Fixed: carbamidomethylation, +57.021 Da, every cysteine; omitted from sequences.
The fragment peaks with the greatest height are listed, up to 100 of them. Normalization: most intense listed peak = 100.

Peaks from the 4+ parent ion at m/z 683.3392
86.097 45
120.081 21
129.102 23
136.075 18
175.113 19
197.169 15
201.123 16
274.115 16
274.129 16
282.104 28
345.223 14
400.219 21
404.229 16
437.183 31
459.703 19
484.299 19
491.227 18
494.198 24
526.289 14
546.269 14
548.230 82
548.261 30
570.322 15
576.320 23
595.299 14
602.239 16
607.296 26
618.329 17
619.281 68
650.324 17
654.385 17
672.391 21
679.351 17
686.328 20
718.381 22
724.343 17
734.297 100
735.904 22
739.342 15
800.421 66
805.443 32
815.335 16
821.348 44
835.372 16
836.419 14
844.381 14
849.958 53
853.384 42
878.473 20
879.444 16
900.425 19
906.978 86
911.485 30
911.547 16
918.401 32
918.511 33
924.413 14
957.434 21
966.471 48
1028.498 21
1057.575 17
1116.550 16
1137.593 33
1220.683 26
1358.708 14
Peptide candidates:
1) KIEISTIASNYHLEVNPSDAGNSDR | 90%
Explained intensity: 37%
Backbone bonds with an ion: 11 of 24
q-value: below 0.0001
Protein's organism: Homo sapiens
What each peak is: 86.097 is immonium L/I, 136.075 is immonium Y, 459.703 is y9^2, 491.227 is y4, 619.281 is y6, 654.385 is b6-H2O, 672.391 is b6, 679.351 is b12^2, 734.297 is y7, 735.904 is b13^2, 800.421 is b14^2, 821.348 is y8, 849.958 is b15^2, 906.978 is b16^2, 918.401 is y9, 1057.575 is b10

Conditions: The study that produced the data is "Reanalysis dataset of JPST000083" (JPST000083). Sample source (organism): Homo sapiens. The sample: strain: 414C2 induced pluripotent stem cell line; material: cells. Proteolysis: trypsin. Instrument: TripleTOF 5600.